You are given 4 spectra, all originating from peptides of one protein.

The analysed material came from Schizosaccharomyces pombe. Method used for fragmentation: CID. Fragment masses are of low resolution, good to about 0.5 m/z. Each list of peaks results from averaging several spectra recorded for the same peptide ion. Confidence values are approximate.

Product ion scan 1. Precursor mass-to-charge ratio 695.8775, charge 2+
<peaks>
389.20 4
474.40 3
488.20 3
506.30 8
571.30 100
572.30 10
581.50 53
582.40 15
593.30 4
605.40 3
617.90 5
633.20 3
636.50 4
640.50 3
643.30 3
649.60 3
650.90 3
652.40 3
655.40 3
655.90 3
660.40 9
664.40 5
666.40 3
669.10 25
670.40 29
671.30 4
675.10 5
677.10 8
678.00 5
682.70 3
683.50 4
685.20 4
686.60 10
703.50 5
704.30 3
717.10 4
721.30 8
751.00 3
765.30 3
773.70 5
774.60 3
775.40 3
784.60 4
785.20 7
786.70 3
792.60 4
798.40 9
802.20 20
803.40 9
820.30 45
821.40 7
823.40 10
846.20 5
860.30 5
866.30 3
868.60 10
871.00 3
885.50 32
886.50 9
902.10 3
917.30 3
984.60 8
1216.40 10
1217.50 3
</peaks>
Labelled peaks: y(3) (474.40); y(4) (571.30); y(5) (670.40); y(6) (798.40); y(7) (885.50); y(8) (984.60); y(10)^2 (617.90); b(5) (506.30); b(6) (593.30); b(7) (721.30); b(8) (820.30); y(5)-H2O (652.40); b(4)-H2O (389.20); b(5)-H2O (488.20); parent-H2O^2 (686.60); y(4) iso1 (572.30); y(5) iso1 (671.30); b(8) iso1 (821.40); y(7) iso1 (886.50)
Candidate sequences:
1. GVSYVSQVPWLR (0.99)

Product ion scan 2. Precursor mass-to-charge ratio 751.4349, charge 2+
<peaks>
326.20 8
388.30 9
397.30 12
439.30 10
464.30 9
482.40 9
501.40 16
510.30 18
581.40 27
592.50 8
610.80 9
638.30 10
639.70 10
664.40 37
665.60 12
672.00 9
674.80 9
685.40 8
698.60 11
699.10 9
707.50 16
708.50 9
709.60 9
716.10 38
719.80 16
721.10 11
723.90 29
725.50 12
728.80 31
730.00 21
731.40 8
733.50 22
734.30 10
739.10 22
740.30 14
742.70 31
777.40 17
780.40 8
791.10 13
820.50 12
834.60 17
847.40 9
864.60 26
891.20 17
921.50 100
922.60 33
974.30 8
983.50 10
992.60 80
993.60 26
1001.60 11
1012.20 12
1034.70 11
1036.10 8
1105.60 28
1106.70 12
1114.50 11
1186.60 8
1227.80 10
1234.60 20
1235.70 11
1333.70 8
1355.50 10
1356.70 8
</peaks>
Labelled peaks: y(3) (388.30); y(4) (501.40); y(5) (664.40); y(6) (777.40); y(7) (864.60); y(8) (921.50); y(9) (992.60); y(10) (1105.60); y(11) (1234.60); y(12) (1333.70); y(13)^2 (716.10); b(4) (397.30); b(5) (510.30); b(6) (581.40); b(7) (638.30); b(8) (725.50); b(10) (1001.60); b(11) (1114.50); b(12) (1227.80); b(9)-H2O (820.50); b(10)-H2O (983.50); a(5) (482.40); parent-H2O^2 (742.70); y(5) iso1 (665.60); y(8) iso1 (922.60); y(9) iso1 (993.60); y(10) iso1 (1106.70); y(11) iso1 (1235.70)
Candidate sequences:
1. APVEIAGSIYLLQK (0.99)

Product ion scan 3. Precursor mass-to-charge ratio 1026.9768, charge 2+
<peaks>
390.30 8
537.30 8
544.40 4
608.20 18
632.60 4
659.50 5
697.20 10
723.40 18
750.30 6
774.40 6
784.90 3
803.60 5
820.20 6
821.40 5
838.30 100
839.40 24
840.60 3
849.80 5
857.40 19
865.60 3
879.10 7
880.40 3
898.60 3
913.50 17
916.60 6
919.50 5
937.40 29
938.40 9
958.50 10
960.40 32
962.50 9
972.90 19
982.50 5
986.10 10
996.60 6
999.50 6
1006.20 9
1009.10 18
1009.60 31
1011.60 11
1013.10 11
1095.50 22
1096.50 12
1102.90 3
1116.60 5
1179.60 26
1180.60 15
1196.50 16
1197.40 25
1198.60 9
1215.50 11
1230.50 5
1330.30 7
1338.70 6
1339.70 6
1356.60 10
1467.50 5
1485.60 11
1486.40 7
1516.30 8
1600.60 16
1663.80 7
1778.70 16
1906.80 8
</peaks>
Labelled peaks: y(3) (390.30); y(4) (537.30); y(5) (608.20); y(6) (723.40); y(7) (838.30); y(8) (937.40); y(10) (1095.50); y(11) (1196.50); y(12) (1356.60); y(13) (1485.60); y(14) (1600.60); b(7) (857.40); b(8) (958.50); b(10) (1116.60); b(11) (1215.50); b(15) (1663.80); b(16) (1778.70); b(17) (1906.80); y(8)-H2O (919.50); y(13)-H2O (1467.50); b(9)-H2O (1011.60); y(8) iso1 (938.40); y(10) iso1 (1096.50); y(13) iso1 (1486.40)
Candidate sequences:
1. IIILDEC(cam)TASVDDAM(ox)DQK (0.99)

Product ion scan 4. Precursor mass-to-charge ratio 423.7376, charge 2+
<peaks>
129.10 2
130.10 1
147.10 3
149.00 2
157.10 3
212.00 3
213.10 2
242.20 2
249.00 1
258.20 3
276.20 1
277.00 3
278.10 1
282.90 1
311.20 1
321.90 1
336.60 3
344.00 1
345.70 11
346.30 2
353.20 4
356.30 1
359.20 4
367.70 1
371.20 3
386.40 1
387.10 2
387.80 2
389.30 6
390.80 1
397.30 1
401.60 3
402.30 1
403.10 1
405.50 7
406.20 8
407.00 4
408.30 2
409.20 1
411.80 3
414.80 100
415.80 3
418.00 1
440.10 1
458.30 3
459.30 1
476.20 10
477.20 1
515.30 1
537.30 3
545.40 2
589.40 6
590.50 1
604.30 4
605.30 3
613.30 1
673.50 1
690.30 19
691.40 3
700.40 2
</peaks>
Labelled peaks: y(1) (147.10); y(4) (389.30); y(5) (476.20); y(6) (589.40); y(7) (690.30); y(7)^2 (345.70); b(2) (157.10); b(4) (371.20); b(4)-H2O (353.20); parent-H2O^2 (414.80); y(5) iso1 (477.20); y(6) iso1 (590.50); y(7) iso1 (691.40)
Candidate sequences:
1. GVTLSGGQK (0.99)

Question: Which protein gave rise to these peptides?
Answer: ATP-binding cassette transporter abc4 (abc4, Q9P7V2).

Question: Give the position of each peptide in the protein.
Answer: APVEIAGSIYLLQK (420-433), GVSYVSQVPWLR (679-690), GVTLSGGQK (737-745), IIILDECTASVDDAMDQK (1376-1393).

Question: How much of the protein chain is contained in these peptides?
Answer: 53 of 1469 residues (4%).